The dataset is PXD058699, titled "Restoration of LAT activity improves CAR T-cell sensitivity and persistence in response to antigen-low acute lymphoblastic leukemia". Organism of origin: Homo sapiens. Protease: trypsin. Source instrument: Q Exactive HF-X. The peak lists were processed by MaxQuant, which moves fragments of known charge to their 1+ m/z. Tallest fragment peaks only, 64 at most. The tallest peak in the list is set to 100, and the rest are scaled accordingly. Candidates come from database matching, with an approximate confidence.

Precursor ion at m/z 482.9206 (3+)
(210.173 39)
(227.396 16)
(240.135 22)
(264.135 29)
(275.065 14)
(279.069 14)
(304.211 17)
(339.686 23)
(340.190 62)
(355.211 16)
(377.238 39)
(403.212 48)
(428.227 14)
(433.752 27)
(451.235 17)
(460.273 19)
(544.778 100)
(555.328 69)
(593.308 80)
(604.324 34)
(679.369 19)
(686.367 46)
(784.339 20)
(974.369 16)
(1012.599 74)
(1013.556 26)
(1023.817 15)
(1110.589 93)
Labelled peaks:
ion	m/z
b3	240.135
y3	377.238
y4-H3PO4	460.273
y10-H3PO4²⁺	555.328
y10²⁺	604.324
y12-H2O²⁺	679.369
y6-H3PO4	686.367
y6	784.339
y9-H3PO4	1012.599
y9	1110.589
Peptide call: APAPPPK(+4)PET(ph)PEK(+4) - 85% / another sequence or form - 15%
Mods: a SILAC label on K7, phosphorylation on T10 and a SILAC label on K13
Molecular formula: C62H92[2H]8N15O22P
Theoretical neutral mass: 1445.7407 Da
Cleavages seen: 4 of 12
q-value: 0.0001
Protein: Proline-rich protein 12 (PRR12, Q9ULL5)
Protein positions: 1696-1708
Order not shown by the fragments: A1-A3, P5-K7, P8-T10, P11-K13